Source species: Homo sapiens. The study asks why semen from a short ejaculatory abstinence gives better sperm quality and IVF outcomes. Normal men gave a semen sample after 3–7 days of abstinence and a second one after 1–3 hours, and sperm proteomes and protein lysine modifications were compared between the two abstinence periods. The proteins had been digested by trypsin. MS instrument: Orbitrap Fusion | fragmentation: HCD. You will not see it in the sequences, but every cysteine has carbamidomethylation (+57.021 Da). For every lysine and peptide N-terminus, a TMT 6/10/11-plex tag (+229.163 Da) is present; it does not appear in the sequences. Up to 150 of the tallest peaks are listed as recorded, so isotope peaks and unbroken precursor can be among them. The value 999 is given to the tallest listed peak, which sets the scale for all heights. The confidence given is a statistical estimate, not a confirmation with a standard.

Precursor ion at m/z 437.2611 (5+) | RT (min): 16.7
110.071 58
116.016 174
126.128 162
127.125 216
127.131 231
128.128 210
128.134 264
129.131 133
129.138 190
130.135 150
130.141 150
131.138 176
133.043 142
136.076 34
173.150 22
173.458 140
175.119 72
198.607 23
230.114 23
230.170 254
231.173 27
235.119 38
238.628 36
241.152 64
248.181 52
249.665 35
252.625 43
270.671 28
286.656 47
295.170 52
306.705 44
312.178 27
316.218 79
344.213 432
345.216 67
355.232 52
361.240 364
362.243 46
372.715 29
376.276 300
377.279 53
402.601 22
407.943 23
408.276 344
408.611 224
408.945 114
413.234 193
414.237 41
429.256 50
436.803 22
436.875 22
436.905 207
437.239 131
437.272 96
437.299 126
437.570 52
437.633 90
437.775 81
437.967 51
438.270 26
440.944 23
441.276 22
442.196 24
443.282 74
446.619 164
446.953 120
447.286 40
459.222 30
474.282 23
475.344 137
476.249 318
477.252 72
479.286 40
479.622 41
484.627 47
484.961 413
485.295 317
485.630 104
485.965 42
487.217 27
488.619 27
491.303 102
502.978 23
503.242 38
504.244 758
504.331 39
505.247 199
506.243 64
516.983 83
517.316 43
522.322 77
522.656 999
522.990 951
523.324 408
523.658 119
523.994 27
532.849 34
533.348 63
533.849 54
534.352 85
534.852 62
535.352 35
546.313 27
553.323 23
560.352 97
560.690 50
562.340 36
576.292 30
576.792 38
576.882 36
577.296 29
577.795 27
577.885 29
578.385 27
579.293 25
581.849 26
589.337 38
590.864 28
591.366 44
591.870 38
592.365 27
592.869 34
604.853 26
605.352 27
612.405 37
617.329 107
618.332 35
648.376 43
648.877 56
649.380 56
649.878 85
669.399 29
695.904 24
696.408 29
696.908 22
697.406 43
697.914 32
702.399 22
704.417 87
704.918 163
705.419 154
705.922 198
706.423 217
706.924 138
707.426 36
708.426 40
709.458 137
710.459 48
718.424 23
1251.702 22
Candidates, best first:
* NCILDDKRPHVK - 0.99
Formula: C87[13C]12H167N24[15N]3O25S; Calculated monoisotopic mass: 2181.2661 Da; Precursor error: +1.4 ppm; Species: Homo sapiens; Stretches of unproven order: K7-R8
Fragment ions: 110.07 imm(H), 126.13 reporter, 127.13 reporter, 127.13 reporter, 128.13 reporter, 128.13 reporter, 129.13 reporter, 129.14 reporter, 130.14 reporter, 130.14 reporter, 131.14 reporter, 133.04 imm(C(cam)), 230.17 whole tag, 231.17 whole tag isotope, 235.12 internal PH, 306.71 y3^2+, 316.22 a1, 344.21 b1, 345.22 b1 isotope, 355.23 y4^2+, 376.28 y1, 377.28 y1 isotope, 408.28 y6^3+, 408.61 y6^3+ isotope, 408.95 y6^3+ 2nd isotope, 446.62 y7^3+, 446.95 y7^3+ isotope, 447.29 y7^3+ 2nd isotope, 475.34 y2, 476.25 a2, 477.25 a2 isotope, 484.96 y8^3+, 485.30 y8^3+ isotope, 485.63 y8^3+ 2nd isotope, 485.97 y8^3+ 3rd isotope, 487.22 b2-17, 504.24 b2, 505.25 b2 isotope, 522.66 y9^3+, 522.99 y9^3+ isotope, 523.32 y9^3+ 2nd isotope, 523.66 y9^3+ 3rd isotope, 560.35 y10^3+, 560.69 y10^3+ isotope, 589.34 a3, 612.41 y3, 617.33 b3, 618.33 b3 isotope, 709.46 y4, 710.46 y4 isotope, 718.42 y8-17^2+